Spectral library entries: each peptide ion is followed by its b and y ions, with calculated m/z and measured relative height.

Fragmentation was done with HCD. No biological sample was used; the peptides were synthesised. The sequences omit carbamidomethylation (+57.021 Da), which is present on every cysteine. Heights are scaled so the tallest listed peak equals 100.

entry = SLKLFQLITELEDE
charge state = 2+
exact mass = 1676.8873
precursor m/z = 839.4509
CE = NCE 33
        Ion m/z    norm. int. %      Annotation
===============================================
        148.060              58              y1
        201.123              10              b2
        263.087             100              y2
        329.218              12              b3
        392.130              16              y3
        415.760              12          b7(2+)
        442.302              40              b4
        472.302               4          b8(2+)
        505.214              14              y4
        522.826              12          b9(2+)
        589.371              21              b5
        634.257               3              y5
        717.429              28              b6
        735.304               5              y6
        830.513              45              b7
        848.388               1              y7
        943.598              21              b8
       1044.645               7              b9
       1173.688              18             b10
       1286.772               4             b11
       1415.814               3             b12
$$$$

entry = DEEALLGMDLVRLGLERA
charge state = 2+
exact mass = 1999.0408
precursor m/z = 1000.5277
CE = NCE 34
        Ion m/z    norm. int. %      Annotation
===============================================
        245.077              23              b2
        246.156              24              y2
        374.119              36              b3
        375.199               3              y3
        445.157              63              b4
        488.283               2              y4
        513.825             100          y9(2+)
        545.304              10              y5
        558.241              26              b5
        571.338               6         y10(2+)
        636.858               2         y11(2+)
        658.388              10              y6
        665.369              10         y12(2+)
        671.325               6              b6
        721.911               7         y13(2+)
        728.346               4              b7
        778.453               9         y14(2+)
        813.972              29         y15(2+)
        814.489              30              y7
        859.387               2              b8
        878.493              21         y16(2+)
        913.558               1              y8
        943.014              75         y17(2+)
        956.004              11         b17(2+)
        974.414               2              b9
       1026.642               9              y9
       1141.669               1             y10
$$$$

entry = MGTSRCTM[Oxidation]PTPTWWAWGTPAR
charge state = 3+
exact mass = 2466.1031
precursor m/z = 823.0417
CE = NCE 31
        Ion m/z    norm. int. %      Annotation
===============================================
        175.119              21              y1
        189.069               4              b2
        290.117               3              b3
        343.209              18              y3
        397.668               2          b7(2+)
        444.257              11              y4
        471.186              12          b8(2+)
        501.278              51              y5
        519.712               2          b9(2+)
        533.250               7              b5
        570.236              14         b10(2+)
        664.830               7         y11(2+)
        687.357              75              y6
        693.281               3              b6
        758.394              90              y7
        762.326               3         b13(2+)
        763.881               2         y13(2+)
        794.328              15              b7
        941.364              57              b8
        944.474              64              y8
       1130.553              27              y9
       1139.464              27             b10
       1231.601              13             y10
       1328.653             100             y11
       1337.565               5             b12
       1429.701               3             y12
       1523.644               5             b13
       1526.754               9             y13
$$$$

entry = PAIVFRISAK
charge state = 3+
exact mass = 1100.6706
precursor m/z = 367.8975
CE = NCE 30
        Ion m/z    norm. int. %      Annotation
===============================================
        147.113              25              y1
        169.097              47              b2
        218.150               9              y2
        282.181              10              b3
        305.182               9              y3
        342.713               8          b6(2+)
        361.221               8          y6(2+)
        381.250               3              b4
        399.255               2          b7(2+)
        410.756              35          y7(2+)
        418.266               4              y4
        442.771               4          b8(2+)
        467.298              32          y8(2+)
        502.816              31          y9(2+)
        574.367               8              y5
        721.436              66              y6
        820.504             100              y7
        884.535               3              b8
        933.588               4              y8
$$$$

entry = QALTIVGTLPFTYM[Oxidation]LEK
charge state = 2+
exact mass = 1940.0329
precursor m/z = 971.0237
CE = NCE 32
        Ion m/z    norm. int. %      Annotation
===============================================
        147.113               6              y1
        200.103              73              b2
        276.155               6              y2
        313.187              93              b3
        389.239              12              y3
        414.235              60              b4
        527.319              16              b5
        536.275              26              y4
        579.299               1          y9(2+)
        626.387               7              b6
        683.409               4              b7
        699.338              22              y5
        784.456               4              b8
        800.386              20              y6
        947.454               6              y7
       1044.507             100              y8
       1157.591              20              y9
       1258.639              14             y10
       1315.660              62             y11
       1414.729              39             y12
       1527.813               7             y13
       1628.860               7             y14
       1741.944               1             y15
$$$$

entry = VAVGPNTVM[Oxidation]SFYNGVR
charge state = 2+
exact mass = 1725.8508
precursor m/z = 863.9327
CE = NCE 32
        Ion m/z    norm. int. %      Annotation
===============================================
        171.113              60              b2
        175.119              21              y1
        270.181               6              b3
        274.187               3              y2
        327.203               7              b4
        331.209              17              y3
        445.252              20              y4
        538.298               2              b6
        608.315              32              y5
        639.346               5              b7
        700.835              63         y12(2+)
        729.346              34         y13(2+)
        755.383              30              y6
        778.880              11         y14(2+)
        814.398               2         y15(2+)
        842.416              74              y7
        989.451             100              y8
       1088.519              44              y9
       1189.567              39             y10
       1303.610              16             y11
       1400.663              22             y12
       1457.684              30             y13
       1556.753               4             y14
$$$$

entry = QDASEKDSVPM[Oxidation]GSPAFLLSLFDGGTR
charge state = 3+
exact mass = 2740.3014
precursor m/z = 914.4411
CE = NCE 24
        Ion m/z    norm. int. %      Annotation
===============================================
        175.119               2              y1
        244.093               6              b2
        276.167               2              y2
        315.130               4              b3
        390.210              14              y4
        402.162               1              b4
        483.256               1          y9(2+)
        505.237              12              y5
        529.243               1         b10(2+)
        531.205               2              b5
        602.761               2         b11(2+)
        613.332               1         y11(2+)
        631.272               2         b12(2+)
        652.305              34              y6
        659.299               2              b6
        674.788              14         b13(2+)
        697.377              39         y13(2+)
        723.314               1         b14(2+)
        740.893               2         y14(2+)
        758.833               9         b15(2+)
        765.389              21              y7
        774.326               2              b7
        832.367              15         b16(2+)
        852.421              61              y8
        861.358               2              b8
        888.909              12         b17(2+)
        891.448             100         y17(2+)
        940.982               2         y18(2+)
        945.451               8         b18(2+)
        960.427              62              b9
        965.505              43              y9
        988.967               3         b19(2+)
       1045.509               2         b20(2+)
       1078.589              24             y10
       1106.059               2         y21(2+)
       1204.515               2             b11
       1214.097               2         y23(2+)
       1225.658              16             y11
       1249.615               5         y24(2+)
       1261.536               2             b12
       1296.695               3             y12
       1348.568              15             b13
       1393.747              36             y13
       1480.779               2             y14
       1537.801               4             y15
       1684.836               2             y16
$$$$

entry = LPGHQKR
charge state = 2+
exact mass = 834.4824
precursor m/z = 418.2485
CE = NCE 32
        Ion m/z    norm. int. %      Annotation
===============================================
        175.119               9              y1
        211.144               2              b2
        284.669              22          y4(2+)
        303.214               3              y2
        313.180              15          y5(2+)
        361.706             100          y6(2+)
        431.272              11              y3
        568.331               9              y4
        625.353              34              y5
        722.406              20              y6
$$$$

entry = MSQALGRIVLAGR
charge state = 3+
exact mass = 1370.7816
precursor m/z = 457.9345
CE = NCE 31
        Ion m/z    norm. int. %      Annotation
===============================================
        175.119               4              y1
        219.080               4              b2
        232.140               1              y2
        303.178               4              y3
        347.138               1              b3
        416.262               8              y4
        421.272              11          y8(2+)
        477.814              18          y9(2+)
        513.333              45         y10(2+)
        515.330               4              y5
        577.362              45         y11(2+)
        620.878             100         y12(2+)
        628.414               4              y6
$$$$

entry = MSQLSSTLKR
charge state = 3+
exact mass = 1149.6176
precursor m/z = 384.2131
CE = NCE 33
        Ion m/z    norm. int. %      Annotation
===============================================
        175.119              42              y1
        219.080               5              b2
        259.176               4          y4(2+)
        302.692               8          y5(2+)
        303.214              14              y2
        346.208              17          y6(2+)
        347.138               5              b3
        402.751              10          y7(2+)
        416.298              17              y3
        510.296               7          y9(2+)
        517.346              22              y4
        604.378              42              y5
        691.410             100              y6
        804.494              56              y7
$$$$

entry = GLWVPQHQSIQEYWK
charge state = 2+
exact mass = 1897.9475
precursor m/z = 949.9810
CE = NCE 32
        Ion m/z    norm. int. %      Annotation
===============================================
        147.113              10              y1
        171.113               8              b2
        333.192              26              y2
        357.192             100              b3
        456.261              10              b4
        496.255              11              y3
        553.313               1              b5
        609.799              16          y9(2+)
        625.298               7              y4
        637.836               1         b11(2+)
        681.372               2              b6
        702.357               1         b12(2+)
        722.354              46         y11(2+)
        753.357              10              y5
        771.889               8         y12(2+)
        818.431               3              b7
        864.928               1         y13(2+)
        866.441               5              y6
        921.470               1         y14(2+)
        946.489               3              b8
        953.473              17              y7
       1033.521               2              b9
       1081.531              10              y8
       1146.605               2             b10
       1218.590              20              y9
       1346.649               3             y10
       1403.707               4             b12
       1443.702              66             y11
       1542.770               3             y12
       1566.770               4             b13
$$$$

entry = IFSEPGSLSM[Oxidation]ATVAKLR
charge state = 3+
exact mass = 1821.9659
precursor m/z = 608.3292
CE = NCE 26
        Ion m/z    norm. int. %      Annotation
===============================================
        175.119               2              y1
        261.160              20              b2
        288.203               3              y2
        348.192               5              b3
        477.234               3              b4
        487.335               2              y4
        586.404               1              y5
        625.350               3         y12(2+)
        673.877             100         y13(2+)
        687.451               2              y6
        738.398               5         y14(2+)
        758.488               1              y7
        781.914              70         y15(2+)
        855.448              20         y16(2+)
        992.556               3              y9
$$$$

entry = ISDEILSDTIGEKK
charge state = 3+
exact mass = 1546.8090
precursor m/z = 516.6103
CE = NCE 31
        Ion m/z    norm. int. %      Annotation
===============================================
        147.113               7              y1
        201.123              22              b2
        275.208              17              y2
        316.150               5              b3
        338.205               4          y6(2+)
        395.719               2          y7(2+)
        404.250               1              y3
        439.235               8          y8(2+)
        445.193              35              b4
        461.272              30              y4
        495.777              17          y9(2+)
        552.319              18         y10(2+)
        558.277              16              b5
        574.356              11              y5
        616.840              15         y11(2+)
        674.354              36         y12(2+)
        675.404              18              y6
        717.870             100         y13(2+)
        790.430              20              y7
        877.463              87              y8
        974.468               3              b9
        990.547              69              y9
       1103.631              11             y10
$$$$

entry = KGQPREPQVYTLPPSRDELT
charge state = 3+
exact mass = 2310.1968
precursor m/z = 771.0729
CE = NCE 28
        Ion m/z    norm. int. %      Annotation
===============================================
        120.066               4              y1
        314.182               2              b3
        409.206               1          y7(2+)
        457.733              46          y8(2+)
        461.249              11          b8(2+)
        510.783              20          b9(2+)
        567.336               2              b5
        592.315              18         b10(2+)
        633.320               1              y5
        642.838              36         b11(2+)
        696.379               2              b6
        699.380              44         b12(2+)
        720.352               2              y6
        747.907               4         b13(2+)
        817.405              18              y7
        914.458             100              y8
        921.490               4              b8
        999.518               5         y17(2+)
       1020.559               5              b9
       1027.542               8              y9
       1040.035               2         b18(2+)
       1092.058               8         y19(2+)
       1096.577               2         b19(2+)
       1128.589              11             y10
       1183.622               2             b10
       1284.670               1             b11
       1291.653               5             y11
       1397.754               4             b12
$$$$